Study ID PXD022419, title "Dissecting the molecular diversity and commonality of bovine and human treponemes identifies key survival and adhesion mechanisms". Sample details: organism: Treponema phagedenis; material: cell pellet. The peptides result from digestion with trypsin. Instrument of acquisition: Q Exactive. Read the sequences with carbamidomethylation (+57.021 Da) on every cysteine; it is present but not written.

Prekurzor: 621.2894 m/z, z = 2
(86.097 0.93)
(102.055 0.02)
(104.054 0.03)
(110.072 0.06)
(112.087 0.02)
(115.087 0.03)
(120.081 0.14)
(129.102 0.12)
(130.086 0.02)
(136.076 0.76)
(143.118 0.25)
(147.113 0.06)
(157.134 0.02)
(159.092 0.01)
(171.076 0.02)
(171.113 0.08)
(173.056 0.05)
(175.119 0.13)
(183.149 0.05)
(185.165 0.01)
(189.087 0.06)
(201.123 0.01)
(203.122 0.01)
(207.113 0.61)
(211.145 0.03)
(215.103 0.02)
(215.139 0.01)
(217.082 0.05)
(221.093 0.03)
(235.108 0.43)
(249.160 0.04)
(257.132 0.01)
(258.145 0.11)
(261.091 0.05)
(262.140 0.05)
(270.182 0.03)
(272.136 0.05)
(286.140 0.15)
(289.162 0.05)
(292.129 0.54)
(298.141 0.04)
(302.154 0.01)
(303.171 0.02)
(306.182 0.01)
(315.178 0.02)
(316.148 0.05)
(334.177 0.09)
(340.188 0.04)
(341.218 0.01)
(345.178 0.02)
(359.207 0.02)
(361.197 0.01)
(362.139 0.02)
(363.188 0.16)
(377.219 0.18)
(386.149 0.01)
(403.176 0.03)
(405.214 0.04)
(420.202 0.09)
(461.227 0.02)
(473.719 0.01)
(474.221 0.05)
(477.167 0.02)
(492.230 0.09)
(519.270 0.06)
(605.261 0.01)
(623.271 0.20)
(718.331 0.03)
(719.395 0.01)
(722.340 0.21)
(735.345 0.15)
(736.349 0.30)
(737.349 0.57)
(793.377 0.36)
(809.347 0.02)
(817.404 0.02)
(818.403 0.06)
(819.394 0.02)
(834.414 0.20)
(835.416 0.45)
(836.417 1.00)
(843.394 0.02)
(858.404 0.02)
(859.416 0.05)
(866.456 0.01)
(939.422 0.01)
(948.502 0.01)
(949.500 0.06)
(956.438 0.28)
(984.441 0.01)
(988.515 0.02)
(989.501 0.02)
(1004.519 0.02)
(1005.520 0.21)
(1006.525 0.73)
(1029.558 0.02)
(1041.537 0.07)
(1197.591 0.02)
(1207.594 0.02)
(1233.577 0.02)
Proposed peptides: {"DGLYAVMETDK": "99%"}
Molecular formula: C53H84N12O20S
Calculated mass: 1240.5646 Da
Precursor mass error: -0.2 ppm
Matched intensity: 34%
Backbone bonds with an ion: 9 of 10
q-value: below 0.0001
Protein match: peptidylprolyl isomerase (FUT82_07790, A0A0B7GSI1)
Residues: 49-59
Matched peaks: y1 147.113, y2 262.140, y3 363.188, y4 492.230, y5 623.271, y6 722.340, y7 793.377, y8 956.438, b2 173.056, b3 286.140, y1-H2O 129.102, y1-NH3 130.086, y3-H2O 345.178, y4-H2O 474.221, y5-H2O 605.261, y8-NH3 939.422, a3 258.145, internal AVM 302.154, internal GLY 334.177, internal MET 362.139, internal GLYA 405.214, internal METD 477.167, imm. L/I 86.097, imm. E 102.055, imm. M 104.054, imm. Y 136.076